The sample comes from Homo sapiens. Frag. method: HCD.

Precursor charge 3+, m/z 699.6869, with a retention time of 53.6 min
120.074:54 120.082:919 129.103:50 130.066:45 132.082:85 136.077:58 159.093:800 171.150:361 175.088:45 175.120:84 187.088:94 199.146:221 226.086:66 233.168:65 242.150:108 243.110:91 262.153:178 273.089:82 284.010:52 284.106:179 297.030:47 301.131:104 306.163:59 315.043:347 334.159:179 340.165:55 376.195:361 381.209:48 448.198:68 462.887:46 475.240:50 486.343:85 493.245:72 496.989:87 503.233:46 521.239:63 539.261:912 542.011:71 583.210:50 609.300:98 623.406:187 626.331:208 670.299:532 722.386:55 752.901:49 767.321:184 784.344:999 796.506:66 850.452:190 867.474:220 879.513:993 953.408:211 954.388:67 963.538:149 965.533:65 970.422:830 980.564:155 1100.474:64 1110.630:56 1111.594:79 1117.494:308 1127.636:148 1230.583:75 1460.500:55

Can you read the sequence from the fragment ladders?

A precursor at m/z 699.6869 with charge 3+ means a neutral mass of 2096.039 Da.

y ions: C-terminus first, starting mass water plus a proton (19.018):
y1 175.120: +156.102 = R
y2 262.153: +87.033 = S
y3 376.195: +114.042 = N
y4 539.261: +163.066 = Y
y5 670.299: +131.038 = M
y6 784.344: +114.045 = N
y7 970.422: +186.078 = W
y8 1117.494: +147.072 = F
y9 1230.583: +113.089 = L/I
The whole peptide (MH+) lies 866.46 above the last y ion, matching a gap of unknown composition

b series, reading in from the N-terminus, initial value a proton (1.007):
b2 199.146: +198.139 = a gap consistent with V + V
b? 626.331: +427.185 = a gap of unknown composition
b? 867.474: +241.143 = tentatively L/I + Q, order unknown
b? 980.564: +113.090 = L/I
b? 1127.636: +147.072 = F

Combined: {198.139}{427.185}{241.143}LFWNMYNSR. These steps give only the mass of each gap. Read L as L or I.

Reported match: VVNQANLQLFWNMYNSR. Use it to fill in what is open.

- VV: calculated 198.137, observed 198.139
- NQAN: calculated 427.182, observed 427.185
- LQ: calculated 241.143, observed 241.143
Calculated mass 2096.026 Da; observed 2096.039 Da.

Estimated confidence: near certain, 99%
Peak identities: 784.34 [y6]; 120.08 [Imm-F]; 539.26 [y4]; 970.42 [y7]; 159.09 [Imm-W]; 670.30 [y5]; 171.15 [a2]; 376.20 [y3]; 1117.49 [y8]; 199.15 [b2]; 867.47 [b8]; 953.41 [y7-NH3]; 626.33 [b6]; 850.45 [b8-NH3]; 767.32 [y6-NH3]; 334.16 [FW internal]; 262.15 [y2]; 980.56 [b9]; 963.54 [b9-NH3]; 1127.64 [b10]; 242.15 [LQ internal]; 301.13 [WN internal]; 609.30 [b6-NH3]; 243.11 [NQ internal]; 175.12 [y1]; 1230.58 [y9]; 448.20 [FWN internal]; 1100.47 [y8-NH3]; 306.16 [FW-CO internal]; 136.08 [Imm-Y]; 722.39 [b7-NH3]